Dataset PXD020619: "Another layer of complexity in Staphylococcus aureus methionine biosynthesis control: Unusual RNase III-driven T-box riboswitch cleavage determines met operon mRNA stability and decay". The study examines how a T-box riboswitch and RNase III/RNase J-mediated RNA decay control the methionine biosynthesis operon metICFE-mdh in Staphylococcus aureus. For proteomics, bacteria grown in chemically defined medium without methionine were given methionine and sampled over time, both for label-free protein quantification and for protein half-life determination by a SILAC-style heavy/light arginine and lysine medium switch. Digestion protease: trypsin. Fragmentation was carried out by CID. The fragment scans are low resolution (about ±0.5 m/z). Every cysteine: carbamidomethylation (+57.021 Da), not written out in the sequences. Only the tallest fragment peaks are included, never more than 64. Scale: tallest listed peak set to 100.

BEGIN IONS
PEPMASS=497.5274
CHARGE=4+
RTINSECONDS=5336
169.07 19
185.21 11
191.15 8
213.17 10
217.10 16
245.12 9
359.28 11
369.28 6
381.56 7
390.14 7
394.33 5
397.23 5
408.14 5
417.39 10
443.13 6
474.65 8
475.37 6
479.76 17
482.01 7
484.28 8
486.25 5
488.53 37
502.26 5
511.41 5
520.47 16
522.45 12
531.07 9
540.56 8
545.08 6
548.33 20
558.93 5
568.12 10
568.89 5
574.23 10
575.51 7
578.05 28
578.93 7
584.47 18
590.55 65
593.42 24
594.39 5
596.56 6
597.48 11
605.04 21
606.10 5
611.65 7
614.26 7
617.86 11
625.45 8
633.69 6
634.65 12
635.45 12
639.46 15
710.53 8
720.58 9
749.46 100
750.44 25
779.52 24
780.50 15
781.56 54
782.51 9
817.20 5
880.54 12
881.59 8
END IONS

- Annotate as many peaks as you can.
  y(3) = 369.28 | y(3)²⁺ = 185.21 | y(5) = 593.42 | y(6) = 779.52 | y(8)²⁺ = 520.47 | y(9)²⁺ = 578.05 | y(10)²⁺ = 634.65 | y(13)²⁺ = 817.20 | y(14)³⁺ = 590.55 | b(5) = 584.47 | b(6) = 720.58 | b(9)²⁺ = 548.33 | b(10)²⁺ = 605.04 | b(14)³⁺ = 574.23 | a(2) = 191.15 | y(5) iso1 = 594.39 | y(6) iso1 = 780.50

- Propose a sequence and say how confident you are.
  1) AFK[Label:13C(6)15N(2)]NDK[Label:13C(6)15N(2)]IDFIWSHTLK[Label:13C(6)15N(2)] (firm, 99%)

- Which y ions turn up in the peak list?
  y3, y5, y6, y8, y9, y10, y13 and y14.